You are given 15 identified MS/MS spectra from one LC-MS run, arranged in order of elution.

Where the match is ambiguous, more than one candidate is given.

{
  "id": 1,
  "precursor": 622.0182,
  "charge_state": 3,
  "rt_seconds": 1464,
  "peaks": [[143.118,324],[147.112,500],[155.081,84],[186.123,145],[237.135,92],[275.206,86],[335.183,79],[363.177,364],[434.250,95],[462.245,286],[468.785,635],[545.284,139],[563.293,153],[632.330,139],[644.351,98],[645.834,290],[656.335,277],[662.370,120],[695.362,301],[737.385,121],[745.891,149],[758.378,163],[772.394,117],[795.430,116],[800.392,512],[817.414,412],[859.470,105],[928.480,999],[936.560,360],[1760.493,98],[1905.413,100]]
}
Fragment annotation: 147.112 is y1+, 275.206 is y2+, 936.560 is y9+, 468.785 is y9++, 656.335 is b6+, 800.392 is b8+, 928.480 is b9+, 645.834 is b13++, 695.362 is b14++, 745.891 is b15++, 795.430 is b16++, 859.470 is b17++, 363.177 is b7-H2O++, 737.385 is b15-NH3++, 143.118 is a2+, 772.394 is a8+, 155.081 is int. PG, 186.123 is int. GK, 237.135 is int. HV, 462.245 is int. PGAHV, 563.293 is int. PGAHVT
Proposed sequence: AVAREESGKPGAHVTVKK
How sure: 90%
Close rivals: -
From protein: Heterogeneous nuclear ribonucleoproteins A2/B1 (HNRNPA2B1, A0A3Q2L4I4)
Protein's organism: Equus caballus
Precursor neutral mass: 1863.033 Da

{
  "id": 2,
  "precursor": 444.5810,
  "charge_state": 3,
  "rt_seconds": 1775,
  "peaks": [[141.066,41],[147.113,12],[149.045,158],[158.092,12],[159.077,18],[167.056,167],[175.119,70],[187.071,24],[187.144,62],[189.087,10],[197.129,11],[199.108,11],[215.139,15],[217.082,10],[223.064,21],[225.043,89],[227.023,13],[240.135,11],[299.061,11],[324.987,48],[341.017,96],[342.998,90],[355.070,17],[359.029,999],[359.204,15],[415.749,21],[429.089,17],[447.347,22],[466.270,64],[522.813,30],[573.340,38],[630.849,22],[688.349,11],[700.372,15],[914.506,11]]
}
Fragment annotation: 175.119 is y1+, 359.204 is y5++, 415.749 is y6++, 466.270 is y7++, 522.813 is y8++, 573.340 is y9++, 630.849 is y10++, 187.071 is b2+, 158.092 is y1-NH3+, 700.372 is y5-NH3+, 914.506 is y7-NH3+, 159.077 is a2+
Proposed sequence: ADTLTLKERER
How sure: 90%
Close rivals: -
From protein: Septin (SEPTIN2, A0A9L0R6Y1)
Protein's organism: Equus caballus
Precursor neutral mass: 1330.721 Da

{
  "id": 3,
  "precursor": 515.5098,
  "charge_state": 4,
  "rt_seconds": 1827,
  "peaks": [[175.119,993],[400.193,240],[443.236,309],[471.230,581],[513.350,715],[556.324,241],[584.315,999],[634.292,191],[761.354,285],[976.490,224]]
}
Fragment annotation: 175.119 is y1+, 761.354 is y6+, 976.490 is y8+, 400.193 is b3+, 471.230 is b4+, 584.315 is b5+, 443.236 is a4+, 556.324 is a5+
Proposed sequence: RDQALLEEQSKQQSNER
How sure: 90%
Close rivals: -
From protein: F-actin cross-linking protein (ACTN4, A0A3Q2GVL2)
Protein's organism: Equus caballus
Precursor neutral mass: 2058.010 Da

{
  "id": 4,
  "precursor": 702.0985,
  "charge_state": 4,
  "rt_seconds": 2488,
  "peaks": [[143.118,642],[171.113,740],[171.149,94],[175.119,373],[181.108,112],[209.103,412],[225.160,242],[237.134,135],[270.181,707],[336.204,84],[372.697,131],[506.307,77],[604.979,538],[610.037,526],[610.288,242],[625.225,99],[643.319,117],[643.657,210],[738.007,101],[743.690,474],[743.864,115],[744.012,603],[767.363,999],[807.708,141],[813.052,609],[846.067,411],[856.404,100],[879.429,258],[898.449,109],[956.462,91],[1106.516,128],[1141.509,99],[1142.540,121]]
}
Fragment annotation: 175.119 is y1+, 372.697 is y7++, 743.864 is y15++, 604.979 is y18+++, 643.319 is y19+++, 743.690 is y22+++, 767.363 is y23+++, 813.052 is y24+++, 846.067 is y25+++, 171.113 is b2+, 270.181 is b3+, 506.307 is b5+, 856.404 is y8-NH3+, 898.449 is y18-NH3++, 1106.516 is y22-NH3++, 143.118 is a2+, 181.108 is int. HA-CO, 209.103 is int. HA, 237.134 is int. VH, 336.204 is int. VVH, 643.657 is y19+++ M+1
Proposed sequence: AVVVHAGEDDLGRGGNQASVENGNAGRR
How sure: 90%
Close rivals: -
From protein: Superoxide dismutase [Cu-Zn] (SOD3, A0A9L0SUY6)
Protein's organism: Equus caballus
Precursor neutral mass: 2804.365 Da

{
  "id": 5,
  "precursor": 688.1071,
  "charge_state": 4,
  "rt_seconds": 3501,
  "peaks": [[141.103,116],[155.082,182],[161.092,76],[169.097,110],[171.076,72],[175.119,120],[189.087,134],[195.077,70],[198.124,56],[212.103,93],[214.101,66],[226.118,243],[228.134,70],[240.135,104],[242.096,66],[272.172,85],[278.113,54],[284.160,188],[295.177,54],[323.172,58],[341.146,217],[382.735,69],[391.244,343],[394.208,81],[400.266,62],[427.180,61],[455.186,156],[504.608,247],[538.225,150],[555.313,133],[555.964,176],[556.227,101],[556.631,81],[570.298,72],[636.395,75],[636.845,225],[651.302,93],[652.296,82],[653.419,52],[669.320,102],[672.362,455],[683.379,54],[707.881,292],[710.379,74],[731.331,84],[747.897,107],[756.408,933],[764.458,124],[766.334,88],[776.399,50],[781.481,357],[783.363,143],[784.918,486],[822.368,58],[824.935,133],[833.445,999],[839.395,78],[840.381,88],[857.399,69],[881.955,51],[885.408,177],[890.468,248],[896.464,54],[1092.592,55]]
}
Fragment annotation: 175.119 is y1+, 272.172 is y2+, 400.266 is y3+, 653.419 is y5+, 781.481 is y6+, 391.244 is y6++, 555.313 is y9++, 636.845 is y10++, 672.362 is y11++, 707.881 is y12++, 756.408 is y13++, 504.608 is y13+++, 784.918 is y14++, 833.445 is y15++, 555.964 is y15+++, 890.468 is y16++, 189.087 is b2+, 857.399 is b8+, 636.395 is y5-NH3+, 764.458 is y6-NH3+, 1092.592 is y9-NH3+, 747.897 is y13-NH3++, 776.399 is y14-NH3++, 824.935 is y15-NH3++, 881.955 is y16-NH3++, 171.076 is b2-H2O+, 284.160 is b3-H2O+, 839.395 is b8-H2O+, 840.381 is b8-NH3+, 161.092 is a2+, 141.103 is int. PA-CO, 155.082 is int. PG, 169.097 is int. PA, 198.124 is int. PQ-CO, 212.103 is int. NP, 226.118 is int. PQ, 228.134 is int. LN, 240.135 is int. PAA, 278.113 is int. YN, 323.172 is int. PGPA, 341.146 is int. PQD, 394.208 is int. PGPAA, 455.186 is int. PQDN, 669.320 is int. PQDNTL
Proposed sequence: TSLPQDNTLNPGPAAYNVDQPRKPR
How sure: 99%
Close rivals: -
From protein: Ciliary microtubule associated protein 1B (CIMAP1B, F6RTQ9)
Protein's organism: Equus caballus
Precursor neutral mass: 2748.399 Da

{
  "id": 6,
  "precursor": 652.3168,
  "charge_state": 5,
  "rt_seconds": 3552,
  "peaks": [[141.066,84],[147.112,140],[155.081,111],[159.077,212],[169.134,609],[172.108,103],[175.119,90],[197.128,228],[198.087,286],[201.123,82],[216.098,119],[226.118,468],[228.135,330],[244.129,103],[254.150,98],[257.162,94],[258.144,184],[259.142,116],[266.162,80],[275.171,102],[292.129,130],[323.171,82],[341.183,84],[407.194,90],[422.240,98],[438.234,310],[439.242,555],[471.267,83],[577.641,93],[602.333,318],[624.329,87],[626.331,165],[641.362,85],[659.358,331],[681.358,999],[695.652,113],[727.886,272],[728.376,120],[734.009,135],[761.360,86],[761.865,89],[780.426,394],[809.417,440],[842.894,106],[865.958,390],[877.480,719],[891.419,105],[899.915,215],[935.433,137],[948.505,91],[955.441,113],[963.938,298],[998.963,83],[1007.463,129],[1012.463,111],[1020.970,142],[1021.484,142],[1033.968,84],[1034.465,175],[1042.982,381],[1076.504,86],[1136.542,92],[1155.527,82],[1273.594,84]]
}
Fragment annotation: 147.112 is y1+, 275.171 is y2+, 438.234 is y3+, 624.329 is y5+, 681.358 is y6+, 341.183 is y6++, 780.426 is y7+, 877.480 is y8+, 439.242 is y8++, 948.505 is y9+, 159.077 is b2+, 216.098 is b3+, 963.938 is b17++, 1042.982 is b19++, 695.652 is b19+++, 1155.527 is b21++, 257.162 is y2-H2O+, 258.144 is y2-NH3+, 141.066 is b2-H2O+, 198.087 is b3-H2O+, 1033.968 is b19-H2O++, 1034.465 is b19-NH3++, 155.081 is int. GP, 169.134 is int. PV-CO, 197.128 is int. PV, 226.118 is int. PQ, 244.129 is int. VGS, 254.150 is int. PVG, 266.162 is int. HK, 292.129 is int. YQ, 407.194 is int. GSVY
Proposed sequence: ASGANYTFHKESSRFQDTGPQAPVGSVYQK
How sure: 90%
Close rivals: -
From protein: Drebrin-like protein (DBNL, A0A5F5PJ10)
Protein's organism: Equus caballus
Precursor neutral mass: 3256.548 Da

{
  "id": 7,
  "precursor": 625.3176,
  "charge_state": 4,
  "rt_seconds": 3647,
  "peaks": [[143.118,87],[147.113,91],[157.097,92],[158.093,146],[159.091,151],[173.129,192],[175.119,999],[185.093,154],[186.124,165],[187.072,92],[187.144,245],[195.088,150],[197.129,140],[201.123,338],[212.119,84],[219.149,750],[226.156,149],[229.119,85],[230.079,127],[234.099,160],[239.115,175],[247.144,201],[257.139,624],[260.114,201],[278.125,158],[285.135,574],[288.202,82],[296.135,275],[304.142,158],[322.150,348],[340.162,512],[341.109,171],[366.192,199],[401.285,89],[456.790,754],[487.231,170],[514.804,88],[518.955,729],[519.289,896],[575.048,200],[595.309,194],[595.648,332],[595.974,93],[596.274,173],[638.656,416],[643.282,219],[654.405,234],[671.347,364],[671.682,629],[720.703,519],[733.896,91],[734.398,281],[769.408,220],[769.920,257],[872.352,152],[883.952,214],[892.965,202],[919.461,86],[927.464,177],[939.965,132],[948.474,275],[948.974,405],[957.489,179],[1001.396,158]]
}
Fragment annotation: 175.119 is y1+, 288.202 is y2+, 401.285 is y3+, 456.790 is y7++, 518.955 is y13+++, 595.309 is y16+++, 671.347 is y18+++, 340.162 is b3+, 487.231 is b4+, 158.093 is y1-NH3+, 654.405 is y5-NH3+, 733.896 is y12-NH3++, 769.408 is y13-NH3++, 883.952 is y16-NH3++, 948.474 is y17-NH3++, 185.093 is b2-H2O+, 322.150 is b3-H2O+, 230.079 is int. GGD, 519.289 is y13+++ M+1, 595.648 is y16+++ M+1, 671.682 is y18+++ M+1, 948.974 is y17-NH3++ M+1
Proposed sequence: TTHFVEGGDAGNREDQINRLIR
How sure: 90%
Close rivals: -
From protein: Large ribosomal subunit protein uL30 (RPL7, A0A3Q2IA43)
Protein's organism: Equus caballus
Precursor neutral mass: 2497.241 Da

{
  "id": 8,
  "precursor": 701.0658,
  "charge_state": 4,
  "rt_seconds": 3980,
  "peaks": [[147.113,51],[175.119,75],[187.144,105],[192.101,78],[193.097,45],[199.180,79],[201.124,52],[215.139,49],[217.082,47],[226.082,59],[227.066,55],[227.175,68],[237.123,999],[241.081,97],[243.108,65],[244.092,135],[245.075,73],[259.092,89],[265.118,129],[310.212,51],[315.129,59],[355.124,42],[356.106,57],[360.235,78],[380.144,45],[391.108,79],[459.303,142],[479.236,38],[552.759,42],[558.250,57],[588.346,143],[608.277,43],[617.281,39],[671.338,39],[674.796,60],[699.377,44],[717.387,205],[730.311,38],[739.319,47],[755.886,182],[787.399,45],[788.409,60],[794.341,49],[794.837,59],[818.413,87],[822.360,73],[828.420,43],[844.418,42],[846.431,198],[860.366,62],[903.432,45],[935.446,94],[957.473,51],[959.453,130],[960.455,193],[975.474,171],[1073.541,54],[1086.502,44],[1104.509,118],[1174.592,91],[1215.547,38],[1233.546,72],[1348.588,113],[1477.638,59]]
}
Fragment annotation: 147.113 is y1+, 360.235 is y3+, 459.303 is y4+, 588.346 is y5+, 717.387 is y6+, 846.431 is y7+, 975.474 is y8+, 1104.509 is y9+, 552.759 is y9++, 1233.546 is y10+, 617.281 is y10++, 1348.588 is y11+, 674.796 is y11++, 1477.638 is y12+, 739.319 is y12++, 860.366 is y14++, 265.118 is b2+, 380.144 is b3+, 822.360 is b7+, 935.446 is b8+, 699.377 is y6-H2O+, 828.420 is y7-H2O+, 479.236 is y8-H2O++, 1086.502 is y9-H2O+, 1215.547 is y10-H2O+, 608.277 is y10-H2O++, 730.311 is y12-H2O++, 794.341 is y13-H2O++, 794.837 is y13-NH3++, 237.123 is a2+, 217.082 is int. ED-CO, 227.066 is int. ED-H2O, 241.081 is int. EE-H2O, 243.108 is int. NQ, 244.092 is int. DQ, 245.075 is int. ED, 259.092 is int. EE, 315.129 is int. DQA
Proposed sequence: TYDQAKDLFNQEDEEEEEEVRGK
How sure: 99%
Close rivals: -
From protein: Adenylate kinase 7 (AK7, A0A5F5PQX6)
Protein's organism: Equus caballus
Precursor neutral mass: 2800.234 Da

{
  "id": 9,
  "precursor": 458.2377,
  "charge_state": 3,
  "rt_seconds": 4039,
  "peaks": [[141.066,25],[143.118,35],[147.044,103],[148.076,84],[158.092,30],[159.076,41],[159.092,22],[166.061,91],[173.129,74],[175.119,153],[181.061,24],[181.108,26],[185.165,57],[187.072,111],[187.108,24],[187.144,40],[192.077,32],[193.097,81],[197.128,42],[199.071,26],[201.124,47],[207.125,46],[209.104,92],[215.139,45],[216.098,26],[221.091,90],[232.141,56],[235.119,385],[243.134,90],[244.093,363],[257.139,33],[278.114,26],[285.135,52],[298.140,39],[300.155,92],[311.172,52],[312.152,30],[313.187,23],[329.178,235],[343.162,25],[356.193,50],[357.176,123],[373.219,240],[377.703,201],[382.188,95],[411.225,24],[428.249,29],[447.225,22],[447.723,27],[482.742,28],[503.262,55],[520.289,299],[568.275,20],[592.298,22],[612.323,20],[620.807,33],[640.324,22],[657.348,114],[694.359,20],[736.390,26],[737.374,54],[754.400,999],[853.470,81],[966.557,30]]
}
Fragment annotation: 175.119 is y1+, 373.219 is y3+, 520.289 is y4+, 657.348 is y5+, 329.178 is y5++, 754.400 is y6+, 377.703 is y6++, 853.470 is y7+, 966.557 is y8+, 221.091 is b2+, 278.114 is b3+, 158.092 is y1-NH3+, 356.193 is y3-NH3+, 503.262 is y4-NH3+, 640.324 is y5-NH3+, 736.390 is y6-H2O+, 737.374 is y6-NH3+, 193.097 is a2+, 159.076 is int. GE-CO, 187.072 is int. GE, 197.128 is int. VP, 207.125 is int. PH-CO, 215.139 is int. EL-CO, 235.119 is int. PH, 243.134 is int. EL, 244.093 is int. GGE, 257.139 is int. HF-CO, 285.135 is int. HF, 300.155 is int. GEL, 357.176 is int. GGEL, 382.188 is int. PHF
Proposed sequence: YGGELVPHFPTR
How sure: 99%
Close rivals: -
From protein: Filamin B (FLNB, A0A5F5PVA4)
Protein's organism: Equus caballus
Precursor neutral mass: 1371.691 Da

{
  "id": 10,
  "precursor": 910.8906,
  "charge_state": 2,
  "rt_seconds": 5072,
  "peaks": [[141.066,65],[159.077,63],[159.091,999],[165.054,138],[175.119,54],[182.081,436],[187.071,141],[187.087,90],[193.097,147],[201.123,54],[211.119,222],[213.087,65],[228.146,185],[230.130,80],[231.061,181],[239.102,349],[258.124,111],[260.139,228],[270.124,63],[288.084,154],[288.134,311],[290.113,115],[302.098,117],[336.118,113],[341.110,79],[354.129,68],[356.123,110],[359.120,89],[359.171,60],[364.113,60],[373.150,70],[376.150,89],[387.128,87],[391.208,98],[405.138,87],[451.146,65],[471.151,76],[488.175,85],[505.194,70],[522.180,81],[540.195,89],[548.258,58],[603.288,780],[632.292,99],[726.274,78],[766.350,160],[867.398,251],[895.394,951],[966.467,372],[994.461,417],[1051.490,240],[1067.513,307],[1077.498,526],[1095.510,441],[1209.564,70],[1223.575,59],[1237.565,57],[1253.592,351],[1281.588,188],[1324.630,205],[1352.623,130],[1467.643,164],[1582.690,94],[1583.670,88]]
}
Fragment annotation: 182.081 is y1+, 239.102 is y2+, 354.129 is y3+, 540.195 is y5+, 726.274 is y6+, 228.146 is b2+, 391.208 is b3+, 603.288 is b5+, 766.350 is b6+, 895.394 is b7+, 994.461 is b8+, 1095.510 is b9+, 548.258 is b9++, 1281.588 is b10+, 1352.623 is b11+, 1467.643 is b12+, 1582.690 is b13+, 336.118 is y3-H2O+, 451.146 is y4-H2O+, 522.180 is y5-H2O+, 211.119 is b2-NH3+, 1077.498 is b9-H2O+, 632.292 is b10-H2O++, 867.398 is a7+, 966.467 is a8+, 1067.513 is a9+, 1253.592 is a10+, 1324.630 is a11+, 159.077 is int. AD-CO, 187.071 is int. AD, 201.123 is int. VT, 213.087 is int. PD, 230.130 is int. WA-CO, 231.061 is int. DD, 258.124 is int. WA, 260.139 is int. TW-CO, 270.124 is int. TW-H2O, 288.084 is int. DDG, 288.134 is int. TW, 302.098 is int. ADD, 359.120 is int. ADDG, 359.171 is int. TWA, 373.150 is int. WAD, 376.150 is int. YPD, 488.175 is int. WADD, 505.194 is int. PDYE, 159.091 is W immonium
Proposed sequence: ARYPDYEVTWADDGY
How sure: 99%
Close rivals: -
From protein: 14 kDa phosphohistidine phosphatase (MAMDC4, A0A3Q2I7A4)
Protein's organism: Equus caballus
Precursor neutral mass: 1819.767 Da

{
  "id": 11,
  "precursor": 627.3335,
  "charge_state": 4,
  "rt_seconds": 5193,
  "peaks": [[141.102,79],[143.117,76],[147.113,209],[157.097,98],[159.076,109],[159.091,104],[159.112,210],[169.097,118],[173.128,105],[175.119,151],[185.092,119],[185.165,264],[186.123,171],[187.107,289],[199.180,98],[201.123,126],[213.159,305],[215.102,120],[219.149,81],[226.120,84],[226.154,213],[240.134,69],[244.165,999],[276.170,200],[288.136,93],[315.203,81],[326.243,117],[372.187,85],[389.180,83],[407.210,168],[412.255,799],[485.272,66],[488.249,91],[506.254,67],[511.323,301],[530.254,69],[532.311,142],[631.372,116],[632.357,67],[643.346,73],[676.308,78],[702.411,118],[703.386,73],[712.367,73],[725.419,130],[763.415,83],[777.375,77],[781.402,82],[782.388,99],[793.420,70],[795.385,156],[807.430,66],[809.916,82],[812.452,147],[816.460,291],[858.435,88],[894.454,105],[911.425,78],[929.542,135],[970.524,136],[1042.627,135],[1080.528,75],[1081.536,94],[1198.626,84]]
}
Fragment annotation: 147.113 is y1+, 244.165 is y2+, 315.203 is y3+, 412.255 is y4+, 511.323 is y5+, 725.419 is y7+, 812.452 is y8+, 970.524 is y10+, 1198.626 is y12+, 763.415 is y16++, 276.170 is b2+, 407.210 is b3+, 795.385 is b7+, 894.454 is b8+, 226.154 is y2-H2O+, 777.375 is b7-H2O+, 372.187 is int. AGKD, 389.180 is int. PSFG, 488.249 is int. PSFGV
Proposed sequence: FKMPSFGVSAAGKDLGTSVDVPAPK
How sure: 99%
Close rivals: -
Precursor neutral mass: 2505.305 Da

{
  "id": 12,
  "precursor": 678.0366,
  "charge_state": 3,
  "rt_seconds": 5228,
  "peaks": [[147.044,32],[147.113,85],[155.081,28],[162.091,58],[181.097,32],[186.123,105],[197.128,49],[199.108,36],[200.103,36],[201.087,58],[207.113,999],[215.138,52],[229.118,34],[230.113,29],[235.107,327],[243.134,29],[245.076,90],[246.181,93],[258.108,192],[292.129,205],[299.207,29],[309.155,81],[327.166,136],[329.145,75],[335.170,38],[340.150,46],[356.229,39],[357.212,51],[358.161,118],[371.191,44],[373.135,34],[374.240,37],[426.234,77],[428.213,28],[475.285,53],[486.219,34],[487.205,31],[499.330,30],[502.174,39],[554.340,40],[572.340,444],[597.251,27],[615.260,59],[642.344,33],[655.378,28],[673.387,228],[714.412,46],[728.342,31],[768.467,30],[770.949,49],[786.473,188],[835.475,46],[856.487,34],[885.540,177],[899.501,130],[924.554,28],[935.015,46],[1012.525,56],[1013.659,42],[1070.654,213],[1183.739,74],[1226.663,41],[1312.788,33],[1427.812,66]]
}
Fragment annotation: 147.113 is y1+, 246.181 is y2+, 374.240 is y3+, 475.285 is y4+, 572.340 is y5+, 673.387 is y6+, 786.473 is y7+, 885.540 is y8+, 1070.654 is y10+, 1183.739 is y11+, 1312.788 is y12+, 1427.812 is y13+, 714.412 is y13++, 770.949 is y14++, 835.475 is y15++, 899.501 is y17++, 935.015 is y18++, 235.107 is b2+, 292.129 is b3+, 356.229 is y3-H2O+, 357.212 is y3-NH3+, 655.378 is y6-H2O+, 768.467 is y7-H2O+, 207.113 is a2+, 181.097 is int. TP-H2O, 186.123 is int. GK, 197.128 is int. LT-H2O, 199.108 is int. TP, 200.103 is int. AGA, 201.087 is int. AE, 215.138 is int. LT, 229.118 is int. ID, 230.113 is int. TQ, 243.134 is int. EI, 245.076 is int. DE, 258.108 is int. GAE, 299.207 is int. LGK, 309.155 is int. PTQ-H2O, 327.166 is int. PTQ, 329.145 is int. AGAE, 340.150 is int. EID-H2O, 358.161 is int. EID, 371.191 is int. GAEI, 426.234 is int. PTQV, 428.213 is int. TPTQ, 487.205 is int. EIDE
Proposed sequence: YAGAEIDELGKVLTPTQVK
How sure: 99%
Close rivals: -
From protein: Phosphatidylethanolamine-binding protein 1 (PEBP1, A0A9L0SYJ1)
Protein's organism: Equus caballus
Precursor neutral mass: 2031.088 Da

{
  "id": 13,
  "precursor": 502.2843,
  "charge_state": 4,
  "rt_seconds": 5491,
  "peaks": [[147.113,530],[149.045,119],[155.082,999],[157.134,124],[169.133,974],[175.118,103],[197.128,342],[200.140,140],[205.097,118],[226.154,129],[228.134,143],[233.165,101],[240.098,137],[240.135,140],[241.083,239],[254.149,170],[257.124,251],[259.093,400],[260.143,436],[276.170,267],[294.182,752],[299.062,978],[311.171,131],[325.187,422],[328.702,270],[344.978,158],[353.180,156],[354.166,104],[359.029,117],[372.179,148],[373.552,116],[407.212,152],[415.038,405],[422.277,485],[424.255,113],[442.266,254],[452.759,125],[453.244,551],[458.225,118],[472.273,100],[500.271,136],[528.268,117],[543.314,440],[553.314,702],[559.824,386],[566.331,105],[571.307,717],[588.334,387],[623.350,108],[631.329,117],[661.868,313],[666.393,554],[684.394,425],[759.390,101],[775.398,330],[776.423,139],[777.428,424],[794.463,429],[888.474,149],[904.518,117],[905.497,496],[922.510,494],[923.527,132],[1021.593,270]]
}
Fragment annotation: 147.113 is y1+, 294.182 is y2+, 422.277 is y3+, 553.314 is y4+, 666.393 is y5+, 794.463 is y6+, 922.510 is y7+, 1021.593 is y8+, 559.824 is y9++, 373.552 is y9+++, 588.334 is y10++, 661.868 is y11++, 442.266 is b4+, 571.307 is b5+, 684.394 is b6+, 888.474 is b8+, 276.170 is y2-H2O+, 325.187 is y5-NH3++, 777.428 is y6-NH3+, 905.497 is y7-NH3+, 453.244 is y7-NH3++, 424.255 is b4-H2O+, 157.134 is a2+, 543.314 is a5+, 155.082 is int. GP, 169.133 is int. PV-CO, 197.128 is int. PV, 200.140 is int. AK, 205.097 is int. FG, 228.134 is int. VQ, 241.083 is int. EE-H2O, 254.149 is int. GPV, 257.124 is int. QQ, 259.093 is int. EE, 260.143 is int. MK, 354.166 is int. EEI-H2O, 372.179 is int. EEI, 407.212 is int. MKF, 458.225 is int. AKEE, 500.271 is int. KEEI, 566.331 is int. PVQQI
Proposed sequence: IAKEEIFGPVQQIMKFK
How sure: 99%
Close rivals: -
From protein: Aldehyde dehydrogenase 1A1 (ALDH1A1, P15437)
Protein's organism: Equus caballus
Precursor neutral mass: 2005.108 Da

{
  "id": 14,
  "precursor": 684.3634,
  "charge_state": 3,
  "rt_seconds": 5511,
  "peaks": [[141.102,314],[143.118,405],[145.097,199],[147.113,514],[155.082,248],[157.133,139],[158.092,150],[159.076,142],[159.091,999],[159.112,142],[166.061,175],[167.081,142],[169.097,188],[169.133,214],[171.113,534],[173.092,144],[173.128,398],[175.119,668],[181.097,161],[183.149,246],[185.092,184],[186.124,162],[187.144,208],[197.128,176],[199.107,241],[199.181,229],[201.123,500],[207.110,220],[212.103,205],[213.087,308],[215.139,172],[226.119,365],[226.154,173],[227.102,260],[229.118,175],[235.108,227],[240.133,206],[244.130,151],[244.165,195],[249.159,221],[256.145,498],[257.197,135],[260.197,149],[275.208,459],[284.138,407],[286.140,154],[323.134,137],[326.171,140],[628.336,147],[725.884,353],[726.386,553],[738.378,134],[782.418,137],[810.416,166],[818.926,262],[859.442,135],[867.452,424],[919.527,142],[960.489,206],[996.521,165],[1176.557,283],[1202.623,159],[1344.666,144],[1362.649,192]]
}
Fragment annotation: 147.113 is y1+, 275.208 is y2+, 738.378 is y6+, 725.884 is y12++, 818.926 is y13++, 867.452 is y14++, 171.113 is b2+, 257.197 is y2-H2O+, 244.130 is y4-NH3++, 810.416 is y13-NH3++, 960.489 is y16-H2O++, 143.118 is a2+, 159.091 is W immonium, 726.386 is y12++ M+1
Proposed sequence: IGFPWSEIRNISFNDKK
How sure: 99%
Close rivals: -
Precursor neutral mass: 2050.068 Da

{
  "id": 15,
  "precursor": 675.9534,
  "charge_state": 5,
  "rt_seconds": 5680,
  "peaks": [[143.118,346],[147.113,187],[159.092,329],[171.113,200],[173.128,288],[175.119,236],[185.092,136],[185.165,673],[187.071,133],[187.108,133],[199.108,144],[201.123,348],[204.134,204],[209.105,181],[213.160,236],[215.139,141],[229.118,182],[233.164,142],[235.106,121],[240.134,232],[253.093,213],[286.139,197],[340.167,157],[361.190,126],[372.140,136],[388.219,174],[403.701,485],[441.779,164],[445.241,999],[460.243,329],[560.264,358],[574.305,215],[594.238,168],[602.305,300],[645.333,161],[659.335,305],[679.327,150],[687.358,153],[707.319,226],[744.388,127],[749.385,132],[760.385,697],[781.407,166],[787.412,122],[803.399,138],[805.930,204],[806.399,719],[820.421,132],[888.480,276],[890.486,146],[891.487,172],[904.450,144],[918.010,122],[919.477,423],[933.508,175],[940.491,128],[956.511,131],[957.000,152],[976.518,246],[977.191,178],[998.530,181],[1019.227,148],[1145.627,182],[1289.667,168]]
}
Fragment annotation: 147.113 is y1+, 204.134 is y2+, 388.219 is y4+, 445.241 is y5+, 560.264 is y6+, 659.335 is y7+, 760.385 is y8+, 888.480 is y9+, 1289.667 is y13+, 645.333 is y13++, 805.930 is y16++, 956.511 is y19++, 213.160 is b2+, 602.305 is b5+, 806.399 is b7+, 403.701 is b7++, 919.477 is b8+, 460.243 is b8++, 574.305 is b10++, 787.412 is b22+++, 187.108 is y2-NH3+, 998.530 is y10-H2O+, 185.165 is a2+, 891.487 is a8+, 143.118 is int. GI-CO, 171.113 is int. GI, 173.128 is int. TV-CO, 185.092 is int. PS, 187.071 is int. EG, 201.123 is int. TV, 209.105 is int. HA, 215.139 is int. IT, 229.118 is int. VE, 253.093 is int. HD, 286.139 is int. VEG
Proposed sequence: VIHDHFGIVEGLM(ox)TTVHAITATQKTVDGPSGK
How sure: 99%
Close rivals: -
Precursor neutral mass: 3374.731 Da

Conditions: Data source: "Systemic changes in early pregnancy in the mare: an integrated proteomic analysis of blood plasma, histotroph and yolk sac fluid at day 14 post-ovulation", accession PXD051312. The sample material stems from Equus caballus. Proteins were cut into peptides with trypsin. Fragmentation | HCD.